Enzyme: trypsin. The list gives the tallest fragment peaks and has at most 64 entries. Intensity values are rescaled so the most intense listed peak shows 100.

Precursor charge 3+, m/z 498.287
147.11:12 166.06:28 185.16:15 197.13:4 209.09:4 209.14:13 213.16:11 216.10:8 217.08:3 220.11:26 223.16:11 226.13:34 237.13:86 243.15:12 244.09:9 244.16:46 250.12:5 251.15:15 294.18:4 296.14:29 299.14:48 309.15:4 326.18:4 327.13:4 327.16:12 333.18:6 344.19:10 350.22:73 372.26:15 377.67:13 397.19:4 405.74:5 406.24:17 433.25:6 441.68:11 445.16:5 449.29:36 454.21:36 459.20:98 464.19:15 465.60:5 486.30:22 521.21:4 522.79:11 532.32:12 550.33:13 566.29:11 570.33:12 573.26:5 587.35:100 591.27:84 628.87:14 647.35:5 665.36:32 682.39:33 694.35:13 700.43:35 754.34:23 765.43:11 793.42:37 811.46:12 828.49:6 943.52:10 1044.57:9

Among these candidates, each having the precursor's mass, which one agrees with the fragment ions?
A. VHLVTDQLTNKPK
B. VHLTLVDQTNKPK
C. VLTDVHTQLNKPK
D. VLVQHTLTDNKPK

Best fit: A
Compare the matched b and y ions: 19 for A, 10 for B, 8 for C and 5 for D.

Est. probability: 99%
Peaks accounted for: y1 (147.11), internal-LV-CO (185.16), a2 (209.14), internal-LV (213.16), internal-TN (216.10), internal-TD (217.08), internal-HL-CO (223.16), b2 (237.13), internal-NK (243.15), internal-DQ (244.09), y2 (244.16), internal-HL (251.15), y5++ (294.18), internal-TNK-H2O (326.18), b6++ (333.18), internal-TNK (344.19), b3 (350.22), y3 (372.26), y7-H2O++ (405.74), y7-NH3++ (406.24), b4 (449.29), y4 (486.30), y9++ (522.79), b5-H2O (532.32), b5 (550.33), y5-NH3 (570.33), y5 (587.35), y11++ (628.87), b6-H2O (647.35), b6 (665.36), y6 (700.43), a7 (765.43), b7 (793.42), y7-NH3 (811.46), y7 (828.49), y8 (943.52), y9 (1044.57)